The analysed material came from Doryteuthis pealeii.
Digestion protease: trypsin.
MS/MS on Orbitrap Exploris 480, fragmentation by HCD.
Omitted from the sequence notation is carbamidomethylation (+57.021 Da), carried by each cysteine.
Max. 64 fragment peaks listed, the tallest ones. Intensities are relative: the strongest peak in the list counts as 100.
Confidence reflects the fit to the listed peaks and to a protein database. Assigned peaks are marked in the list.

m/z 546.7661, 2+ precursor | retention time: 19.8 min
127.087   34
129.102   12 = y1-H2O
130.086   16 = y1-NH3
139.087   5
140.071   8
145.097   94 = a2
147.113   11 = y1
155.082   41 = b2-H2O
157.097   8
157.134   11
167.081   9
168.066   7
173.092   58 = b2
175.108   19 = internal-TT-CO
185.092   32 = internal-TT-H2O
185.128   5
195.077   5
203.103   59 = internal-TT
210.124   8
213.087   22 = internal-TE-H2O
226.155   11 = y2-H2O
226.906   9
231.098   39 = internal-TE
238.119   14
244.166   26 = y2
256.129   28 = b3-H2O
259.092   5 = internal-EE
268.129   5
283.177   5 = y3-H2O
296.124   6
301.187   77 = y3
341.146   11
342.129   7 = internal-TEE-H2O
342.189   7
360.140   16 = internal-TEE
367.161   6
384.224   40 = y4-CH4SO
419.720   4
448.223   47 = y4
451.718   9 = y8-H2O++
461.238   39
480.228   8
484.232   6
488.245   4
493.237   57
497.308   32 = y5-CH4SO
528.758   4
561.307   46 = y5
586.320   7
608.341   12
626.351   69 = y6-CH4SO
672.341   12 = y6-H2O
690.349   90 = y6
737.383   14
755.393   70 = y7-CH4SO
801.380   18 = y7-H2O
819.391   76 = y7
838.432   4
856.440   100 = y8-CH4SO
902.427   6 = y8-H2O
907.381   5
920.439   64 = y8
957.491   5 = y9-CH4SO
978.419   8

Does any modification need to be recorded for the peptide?
Yes, it has oxidation on M7.

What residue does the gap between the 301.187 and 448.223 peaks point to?
gap=147.036; residue=methionine (M) with oxidation; residue mass=147.035

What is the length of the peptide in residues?
The peptide has 10 residues.

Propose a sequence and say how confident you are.
1. ATTEEIM[+15.9949]GPK (very strong)